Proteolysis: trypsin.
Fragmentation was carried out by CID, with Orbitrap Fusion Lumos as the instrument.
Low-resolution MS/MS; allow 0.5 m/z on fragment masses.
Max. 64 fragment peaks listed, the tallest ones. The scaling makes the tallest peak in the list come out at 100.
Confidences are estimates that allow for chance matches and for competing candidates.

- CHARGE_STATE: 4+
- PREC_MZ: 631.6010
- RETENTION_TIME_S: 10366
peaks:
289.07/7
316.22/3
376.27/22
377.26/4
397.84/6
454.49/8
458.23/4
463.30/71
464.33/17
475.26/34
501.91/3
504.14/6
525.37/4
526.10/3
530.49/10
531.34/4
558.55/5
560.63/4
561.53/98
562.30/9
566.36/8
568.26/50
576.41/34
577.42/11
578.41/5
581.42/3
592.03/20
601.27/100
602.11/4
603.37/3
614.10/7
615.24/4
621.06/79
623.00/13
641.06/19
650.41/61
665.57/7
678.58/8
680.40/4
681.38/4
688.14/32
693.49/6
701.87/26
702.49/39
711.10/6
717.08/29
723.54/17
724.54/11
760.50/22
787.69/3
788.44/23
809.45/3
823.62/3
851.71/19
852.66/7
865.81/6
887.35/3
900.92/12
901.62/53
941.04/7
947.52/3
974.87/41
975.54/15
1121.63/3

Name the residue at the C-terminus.
Lysine, i.e. K.

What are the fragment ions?
561.53 [b7++]; 463.30 [y2+]; 650.41 [b14+++]; 568.26 [b12+++]; 974.87 [b14++]; 576.41 [y3+]; 688.14 [b15+++]; 717.08 [b16+++]; 701.87 [y10++]; 376.27 [y1+]; 851.71 [b12++]; 723.54 [y4+]; 464.33 [y2+ iso1]; 900.92 [b13++]; 577.42 [y3+ iso1]; 678.58 [b9++]; 397.84 [b4++]; 377.26 [y1+ iso1]; 603.37 [a3+]; 316.22 [b3++]; 787.69 [b11++]; 1121.63 [b7+]

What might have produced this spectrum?
* [+229.1629]-TYHYLVDPHFAQVFLSK[+229.1629] [almost certain, 99%]

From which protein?
Intermembrane lipid transfer protein VPS13B (VPS13B, Q7Z7G8), residues 3992 to 4008.